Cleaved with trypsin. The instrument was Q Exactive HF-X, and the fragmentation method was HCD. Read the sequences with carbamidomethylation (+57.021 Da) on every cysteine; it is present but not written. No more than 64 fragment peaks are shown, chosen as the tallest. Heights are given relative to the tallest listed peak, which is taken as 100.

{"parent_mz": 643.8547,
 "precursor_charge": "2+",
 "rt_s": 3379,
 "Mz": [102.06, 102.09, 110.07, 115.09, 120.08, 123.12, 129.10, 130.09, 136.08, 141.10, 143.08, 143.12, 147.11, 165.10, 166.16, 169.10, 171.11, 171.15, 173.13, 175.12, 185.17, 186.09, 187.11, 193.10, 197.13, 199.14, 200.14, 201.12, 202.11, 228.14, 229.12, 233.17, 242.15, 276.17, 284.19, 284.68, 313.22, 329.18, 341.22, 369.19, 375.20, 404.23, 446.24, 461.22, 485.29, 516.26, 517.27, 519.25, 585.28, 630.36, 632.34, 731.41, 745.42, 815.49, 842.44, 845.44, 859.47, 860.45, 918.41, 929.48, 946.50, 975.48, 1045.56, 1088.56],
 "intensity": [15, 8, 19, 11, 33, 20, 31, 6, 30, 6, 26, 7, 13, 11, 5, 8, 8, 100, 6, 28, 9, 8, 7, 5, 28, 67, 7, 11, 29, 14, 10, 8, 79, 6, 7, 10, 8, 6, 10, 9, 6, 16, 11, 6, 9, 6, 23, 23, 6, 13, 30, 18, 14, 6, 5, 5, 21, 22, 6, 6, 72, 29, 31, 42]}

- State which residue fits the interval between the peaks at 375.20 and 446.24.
  The gap equals 71.04 and corresponds to alanine (A), which has a residue mass of 71.04.

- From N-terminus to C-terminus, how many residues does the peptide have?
  Its length is 12 residues.

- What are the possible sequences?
  VVLDETLAAAER
Chance of being right: 0.90

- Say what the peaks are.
  102.06 immonium E; 171.15 a2; 175.12 y1; 199.14 b2; 375.20 y3; 446.24 y4; 517.27 y5; 630.36 y6; 731.41 y7; 842.44 y8-H2O; 860.45 y8; 975.48 y9; 1088.56 y10